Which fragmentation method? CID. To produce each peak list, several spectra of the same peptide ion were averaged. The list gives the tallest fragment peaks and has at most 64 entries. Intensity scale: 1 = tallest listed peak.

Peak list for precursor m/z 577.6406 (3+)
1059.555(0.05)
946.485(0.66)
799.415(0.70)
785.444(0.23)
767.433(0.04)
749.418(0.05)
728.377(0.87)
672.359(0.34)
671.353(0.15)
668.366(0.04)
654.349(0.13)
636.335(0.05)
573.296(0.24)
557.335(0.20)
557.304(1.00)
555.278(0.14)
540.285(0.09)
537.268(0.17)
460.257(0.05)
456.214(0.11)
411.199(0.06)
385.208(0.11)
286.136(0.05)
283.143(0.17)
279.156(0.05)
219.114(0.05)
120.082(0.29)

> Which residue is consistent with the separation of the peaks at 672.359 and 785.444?
The difference is 113.085, which corresponds to leucine or isoleucine (L/I), residue mass 113.084.

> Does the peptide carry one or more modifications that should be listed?
The answer is no.

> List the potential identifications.
#1 VSTDGLVIFAGNPGQQK | 99%

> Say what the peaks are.
* 460.257 = y4
* 557.304 = y5
* 279.156 = y5^2
* 671.353 = y6
* 728.377 = y7
* 799.415 = y8
* 946.485 = y9
* 1059.555 = y10
* 573.296 = b6
* 672.359 = b7
* 785.444 = b8
* 540.285 = y5-17
* 555.278 = b6-18
* 654.349 = b7-18
* 767.433 = b8-18
* 219.114 = int FA
* 283.143 = int PGQ
* 385.208 = int DGLV
* 411.199 = int PGQQ
* 120.082 = imm(F)